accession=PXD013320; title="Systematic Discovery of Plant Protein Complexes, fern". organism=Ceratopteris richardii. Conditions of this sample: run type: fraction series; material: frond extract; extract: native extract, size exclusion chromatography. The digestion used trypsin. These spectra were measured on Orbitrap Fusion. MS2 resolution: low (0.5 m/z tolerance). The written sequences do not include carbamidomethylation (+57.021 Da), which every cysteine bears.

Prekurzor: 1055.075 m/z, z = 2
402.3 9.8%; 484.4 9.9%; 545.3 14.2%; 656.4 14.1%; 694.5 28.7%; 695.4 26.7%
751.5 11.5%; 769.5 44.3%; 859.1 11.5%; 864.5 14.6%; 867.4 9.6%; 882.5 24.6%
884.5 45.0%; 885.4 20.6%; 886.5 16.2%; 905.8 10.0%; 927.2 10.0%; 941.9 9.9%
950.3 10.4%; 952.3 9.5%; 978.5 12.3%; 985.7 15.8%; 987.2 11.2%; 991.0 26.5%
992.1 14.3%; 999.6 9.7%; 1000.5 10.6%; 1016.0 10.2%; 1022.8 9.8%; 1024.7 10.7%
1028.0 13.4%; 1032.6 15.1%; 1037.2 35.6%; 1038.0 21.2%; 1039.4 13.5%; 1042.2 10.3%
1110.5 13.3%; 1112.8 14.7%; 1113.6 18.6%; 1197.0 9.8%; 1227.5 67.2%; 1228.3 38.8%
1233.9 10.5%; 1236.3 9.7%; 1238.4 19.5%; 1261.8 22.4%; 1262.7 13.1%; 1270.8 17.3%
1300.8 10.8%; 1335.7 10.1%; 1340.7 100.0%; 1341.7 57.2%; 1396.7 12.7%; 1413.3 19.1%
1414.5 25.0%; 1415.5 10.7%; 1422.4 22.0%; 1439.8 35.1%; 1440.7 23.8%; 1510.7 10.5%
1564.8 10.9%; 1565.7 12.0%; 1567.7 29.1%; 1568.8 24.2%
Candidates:
1. LITDVGAVINNDPEIGDLLK, probability 99%
Molecular formula: C93H157N23O32
Monoisotopic mass: 2108.1365 Da
Explained intensity: 48%
Source protein: Alpha-1,4 glucan phosphorylase (KP509_11G073600, A0A8T2TR40)
What each peak is:
y12 1340.7
y11 1227.5
y12 isotope 1341.7
y8 884.5
b8 769.5
y13 1439.8
y15 1567.7
b9 882.5
y15 isotope 1568.8
y13 isotope 1440.7
y8 isotope 885.4
y10 1113.6
b9-H2O 864.5
y5 545.3
b11 1110.5
b10-H2O 978.5
b15 isotope 1565.7
b8-H2O 751.5
b15 1564.8
y14 1510.7
y9 999.6